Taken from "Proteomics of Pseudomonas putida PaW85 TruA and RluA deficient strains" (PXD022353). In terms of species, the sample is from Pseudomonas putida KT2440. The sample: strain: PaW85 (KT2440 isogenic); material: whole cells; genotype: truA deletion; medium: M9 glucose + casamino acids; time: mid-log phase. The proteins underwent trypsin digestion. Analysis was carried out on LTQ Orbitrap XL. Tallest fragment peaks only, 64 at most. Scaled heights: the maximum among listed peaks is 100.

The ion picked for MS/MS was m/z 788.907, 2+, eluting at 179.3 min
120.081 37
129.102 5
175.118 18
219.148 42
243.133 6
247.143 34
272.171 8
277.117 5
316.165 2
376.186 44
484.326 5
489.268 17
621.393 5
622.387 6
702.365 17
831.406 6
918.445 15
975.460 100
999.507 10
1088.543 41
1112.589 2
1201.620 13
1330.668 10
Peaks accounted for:
m/z 175.118: y1
m/z 702.365: y6
m/z 831.406: y7
m/z 918.445: y8
m/z 975.460: y9
m/z 1088.543: y10
m/z 1201.620: y11
m/z 1330.668: y12
m/z 247.143: b2
m/z 376.186: b3
m/z 489.268: b4
m/z 219.148: a2
m/z 243.133: internal EL
m/z 120.081: F immonium
Potential peptides:
  FVELLGSEGGQVWR (prob. 0.99)
Elemental formula: C72H109N19O21; Intensity explained: 89%; From protein: FixH family protein (PP_4260, Q88F39); Location: 136-149; Protein's organism: Pseudomonas putida; Neutral mass: 1575.799 Da; Residues whose order the peaks leave open: F1-V2, G9-W13